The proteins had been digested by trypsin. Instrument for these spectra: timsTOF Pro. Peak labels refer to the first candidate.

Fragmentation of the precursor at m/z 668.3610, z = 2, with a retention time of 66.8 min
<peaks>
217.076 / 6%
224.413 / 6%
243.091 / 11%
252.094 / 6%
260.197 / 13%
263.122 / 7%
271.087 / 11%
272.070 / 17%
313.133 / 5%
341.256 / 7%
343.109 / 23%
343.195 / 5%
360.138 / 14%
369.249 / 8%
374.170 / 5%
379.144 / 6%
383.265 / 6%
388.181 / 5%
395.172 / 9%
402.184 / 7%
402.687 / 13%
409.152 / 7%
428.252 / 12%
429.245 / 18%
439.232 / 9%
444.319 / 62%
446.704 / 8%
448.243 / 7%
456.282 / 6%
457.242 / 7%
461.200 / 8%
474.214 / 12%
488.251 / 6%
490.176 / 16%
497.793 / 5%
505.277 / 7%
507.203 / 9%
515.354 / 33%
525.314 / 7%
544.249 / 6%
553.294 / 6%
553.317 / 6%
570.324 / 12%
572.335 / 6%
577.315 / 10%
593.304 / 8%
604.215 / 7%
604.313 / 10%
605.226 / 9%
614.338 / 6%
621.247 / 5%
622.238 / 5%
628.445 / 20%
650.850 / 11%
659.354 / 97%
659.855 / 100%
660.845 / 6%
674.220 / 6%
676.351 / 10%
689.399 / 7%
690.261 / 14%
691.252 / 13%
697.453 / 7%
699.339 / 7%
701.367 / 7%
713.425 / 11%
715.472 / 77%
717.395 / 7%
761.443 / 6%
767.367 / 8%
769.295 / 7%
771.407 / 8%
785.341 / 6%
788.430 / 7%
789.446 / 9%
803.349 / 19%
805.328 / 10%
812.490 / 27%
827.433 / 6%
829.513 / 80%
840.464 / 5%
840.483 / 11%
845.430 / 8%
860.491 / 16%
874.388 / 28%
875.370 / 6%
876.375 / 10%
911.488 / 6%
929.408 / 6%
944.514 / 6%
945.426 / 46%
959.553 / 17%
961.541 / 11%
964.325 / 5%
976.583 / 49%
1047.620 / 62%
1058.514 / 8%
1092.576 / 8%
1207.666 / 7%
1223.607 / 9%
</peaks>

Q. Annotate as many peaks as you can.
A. y2 = 260.197, b2-H2O = 271.087, b2-NH3 = 272.070, b3-NH3 = 343.109, internal SLAA = 343.195, b3 = 360.138, internal LAAI = 369.249, internal C[Carbamidomethyl]AF = 379.144, y4 = 444.319, b4-NH3 = 490.176, b4 = 507.203, y5 = 515.354, b5-NH3 = 604.215, b5 = 621.247, y6 = 628.445, parent-H2O++ = 659.354, parent-NH3++ = 659.855, b6-H2O = 690.261, b6-NH3 = 691.252, y7-H2O = 697.453, y7 = 715.472, b7-H2O = 803.349, y8-NH3 = 812.490, y8 = 829.513, b8-H2O = 874.388, b8-NH3 = 875.370, b9-H2O = 945.426, y9-NH3 = 959.553, y9 = 976.583, y10 = 1047.620, b10-H2O = 1058.514, y11 = 1207.666

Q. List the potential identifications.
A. QC[Carbamidomethyl]AFNSLAAIIK
Probability correct: 0.99
Likely also present: IMMTFSVVPSPK [z=2] - y4 = 428.252, y7 = 713.425, y8 = 860.491, y9 = 961.541, y10 = 1092.576